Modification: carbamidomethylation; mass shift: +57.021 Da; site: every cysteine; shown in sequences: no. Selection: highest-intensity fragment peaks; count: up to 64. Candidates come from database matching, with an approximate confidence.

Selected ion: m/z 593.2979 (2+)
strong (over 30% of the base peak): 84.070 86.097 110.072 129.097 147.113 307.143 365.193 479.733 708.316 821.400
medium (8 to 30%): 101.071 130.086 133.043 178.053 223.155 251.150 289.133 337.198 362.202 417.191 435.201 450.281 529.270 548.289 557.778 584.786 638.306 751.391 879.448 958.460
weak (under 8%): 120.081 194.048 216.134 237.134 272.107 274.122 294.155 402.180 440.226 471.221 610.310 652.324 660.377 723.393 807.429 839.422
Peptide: AGVHLCIQCK
Probability correct: 99%
PTMs: only the fixed ones | Molecular formula: C49H84N16O14S2 | Monoisotopic mass: 1184.5794 Da | Intensity explained: 82% | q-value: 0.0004 | Order not shown by the fragments: none
Labelled peaks: 86.097 (Imm-L/I), 101.071 (a_2), 110.072 (Imm-H), 130.086 (y_1-NH3), 133.043 (Imm-C(cam)), 147.113 (y_1), 223.155 (internal HL-CO), 237.134 (internal VH), 251.150 (internal HL), 274.122 (internal LC), 289.133 (y_2-H2O), 294.155 (internal GVH), 307.143 (y_2), 337.198 (a_4), 365.193 (b_4), 402.180 (internal CIQ), 417.191 (y_3-H2O), 435.201 (y_3), 440.226 (b_8(2+)), 471.221 (y_7-NH3(2+)), 479.733 (y_7(2+)), 529.270 (y_8(2+)), 548.289 (y_4), 557.778 (y_9(2+)), 584.786 (p-NH3(2+)), 610.310 (a_6), 638.306 (b_6), 708.316 (y_5), 723.393 (a_7), 751.391 (b_7), 821.400 (y_6), 879.448 (b_8), 958.460 (y_7)

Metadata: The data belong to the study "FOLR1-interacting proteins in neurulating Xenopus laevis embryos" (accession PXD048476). Biological source: Xenopus laevis. Proteolytic enzyme: trypsin. Mass spectrometer used: Q Exactive.